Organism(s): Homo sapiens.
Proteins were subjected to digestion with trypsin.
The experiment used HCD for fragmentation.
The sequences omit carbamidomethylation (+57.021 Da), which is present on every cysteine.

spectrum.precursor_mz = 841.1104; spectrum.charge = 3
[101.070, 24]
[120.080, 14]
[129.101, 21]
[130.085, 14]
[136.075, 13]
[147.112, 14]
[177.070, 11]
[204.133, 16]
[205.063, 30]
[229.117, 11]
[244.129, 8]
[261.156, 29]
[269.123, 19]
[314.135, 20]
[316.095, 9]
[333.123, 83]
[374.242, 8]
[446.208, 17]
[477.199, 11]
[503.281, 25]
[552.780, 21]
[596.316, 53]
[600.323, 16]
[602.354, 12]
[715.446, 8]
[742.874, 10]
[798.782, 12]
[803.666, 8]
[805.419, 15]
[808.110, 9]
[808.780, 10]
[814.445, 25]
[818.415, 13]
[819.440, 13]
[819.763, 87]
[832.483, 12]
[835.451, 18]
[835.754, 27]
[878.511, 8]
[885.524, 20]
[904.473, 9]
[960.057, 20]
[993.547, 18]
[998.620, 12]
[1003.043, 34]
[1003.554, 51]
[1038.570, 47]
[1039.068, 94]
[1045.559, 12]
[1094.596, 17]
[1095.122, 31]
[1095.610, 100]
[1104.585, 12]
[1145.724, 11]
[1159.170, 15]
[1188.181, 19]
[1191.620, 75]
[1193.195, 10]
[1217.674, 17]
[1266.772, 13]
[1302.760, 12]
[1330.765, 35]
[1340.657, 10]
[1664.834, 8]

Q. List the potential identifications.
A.
#1 M(ox)GQLASGIRSSLLPTDYLVEINK - almost certain, 99%

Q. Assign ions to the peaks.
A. 147.11: y(1) | 261.16: y(2) | 374.24: y(3) | 503.28: y(4) | 602.35: y(5) | 715.45: y(6) | 878.51: y(7) | 1191.62: y(10) | 596.32: y(10)^2 | 1003.04: y(18)^2 | 1038.57: y(19)^2 | 1095.12: y(20)^2 | 205.06: b(2) | 333.12: b(3) | 446.21: b(4) | 552.78: b(11)^2 | 129.10: y(1)-H2O | 130.09: y(1)-NH3 | 244.13: y(2)-NH3 | 269.12: b(3)-CH4SO | 316.10: b(3)-NH3 | 600.32: b(12)-H2O^2 | 177.07: a(2) | 835.45: prec-NH3^3 | 314.14: internal PTD | 477.20: internal PTDY | 101.07: imm. Q | 136.08: imm. Y | 1003.55: y(18)^2 iso1 | 1039.07: y(19)^2 iso1

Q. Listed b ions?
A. b2, b3, b4 and b11.

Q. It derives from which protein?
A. Utrophin (UTRN, P46939), residues 1856 to 1878.

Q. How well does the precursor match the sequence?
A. m/z calculated: 841.1159. Resulting error: -6.5 ppm.

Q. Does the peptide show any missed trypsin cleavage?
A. Yes, 1: after R9.